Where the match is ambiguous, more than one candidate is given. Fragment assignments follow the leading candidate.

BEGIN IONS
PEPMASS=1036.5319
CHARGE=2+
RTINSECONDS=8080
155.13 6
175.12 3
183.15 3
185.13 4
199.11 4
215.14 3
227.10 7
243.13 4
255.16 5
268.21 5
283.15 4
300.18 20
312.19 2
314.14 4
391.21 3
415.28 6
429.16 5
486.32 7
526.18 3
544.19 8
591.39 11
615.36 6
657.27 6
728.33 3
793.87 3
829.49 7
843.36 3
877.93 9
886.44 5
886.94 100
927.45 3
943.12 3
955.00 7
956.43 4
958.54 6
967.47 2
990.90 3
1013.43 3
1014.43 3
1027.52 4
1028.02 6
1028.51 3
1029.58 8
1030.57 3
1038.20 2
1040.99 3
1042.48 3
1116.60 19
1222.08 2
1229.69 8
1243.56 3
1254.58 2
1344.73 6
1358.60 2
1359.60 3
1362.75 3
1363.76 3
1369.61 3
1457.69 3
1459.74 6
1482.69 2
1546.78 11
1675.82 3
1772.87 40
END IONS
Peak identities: 155.13 is y1, 199.11 is PE-28 internal, 215.14 is TI internal, 227.10 is PE internal, 243.13 is IE internal, 268.21 is y2, 283.15 is b2-17, 300.18 is b2, 314.14 is PES internal, 415.28 is y3, 429.16 is PESD internal, 486.32 is y4, 544.19 is PESDD internal, 615.36 is y5, 657.27 is PESDDL internal, 728.33 is b6, 793.87 is b14^2+, 829.49 is y7, 843.36 is b7, 877.93 is y16-18^2+, 886.94 is y16^2+, 955.00 is y17^2+, 958.54 is y8, 1027.52 is precursor-18^2+, 1028.02 is precursor-18^2+ isotope, 1029.58 is y9, 1116.60 is y10, 1229.69 is y11, 1243.56 is b11, 1457.69 is b13, 1459.74 is y13, 1546.78 is y14, 1675.82 is y15, 1772.87 is y16
Proposed peptide: YK[Label:13C(6)15N(2)]PESDDLSAETIEAFLK[Label:13C(6)15N(2)] (very strong, 99%)
Molecular formula: C80[13C]12H142N16[15N]4O33
Bond coverage: 16 of 17
Protein's organism: Drosophila melanogaster
Neutral mass: 2071.049 Da

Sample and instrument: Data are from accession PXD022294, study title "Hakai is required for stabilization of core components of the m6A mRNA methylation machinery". Biological source: Drosophila melanogaster. Protease: trypsin. Setup: Q Exactive Plus, HCD.